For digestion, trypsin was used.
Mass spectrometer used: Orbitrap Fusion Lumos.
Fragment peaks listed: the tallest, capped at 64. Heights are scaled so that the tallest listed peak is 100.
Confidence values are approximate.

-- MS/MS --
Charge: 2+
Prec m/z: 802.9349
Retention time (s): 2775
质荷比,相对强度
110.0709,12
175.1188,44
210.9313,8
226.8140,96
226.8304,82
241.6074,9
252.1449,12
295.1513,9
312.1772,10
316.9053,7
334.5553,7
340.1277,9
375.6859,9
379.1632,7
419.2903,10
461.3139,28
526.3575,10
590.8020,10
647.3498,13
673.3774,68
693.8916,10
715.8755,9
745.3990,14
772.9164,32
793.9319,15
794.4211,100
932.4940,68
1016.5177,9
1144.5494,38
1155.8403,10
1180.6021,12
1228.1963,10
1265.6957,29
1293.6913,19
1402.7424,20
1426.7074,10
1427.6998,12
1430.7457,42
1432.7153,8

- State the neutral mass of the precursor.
  Subtract 1.00728 from the m/z and multiply the result by 2: 1603.855 Da.

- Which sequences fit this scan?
  1. [TMTpro]-RPQMDTFIHR (very strong)

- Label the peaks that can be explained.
  110.0709 -> immonium H; 175.1188 -> y1; 295.1513 -> y2-NH3; 312.1772 -> y2; 461.3139 -> b1; 590.8020 -> b7²⁺; 647.3498 -> b8²⁺; 673.3774 -> y5; 715.8755 -> b9²⁺; 793.9319 -> prec-H2O²⁺; 794.4211 -> prec-NH3²⁺; 932.4940 -> b5; 1016.5177 -> b6-NH3; 1144.5494 -> y9; 1180.6021 -> b7; 1265.6957 -> a8; 1293.6913 -> b8; 1430.7457 -> b9

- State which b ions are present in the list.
  b1, b5, b7, b8 and b9.

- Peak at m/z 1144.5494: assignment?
  m/z: 1144.5494 | Ion: y9 | Description: the last 9 residues (PQMDTFIHR), charge 1+

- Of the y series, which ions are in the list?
  y1, y2, y5 and y9.

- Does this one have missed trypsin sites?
  No, none.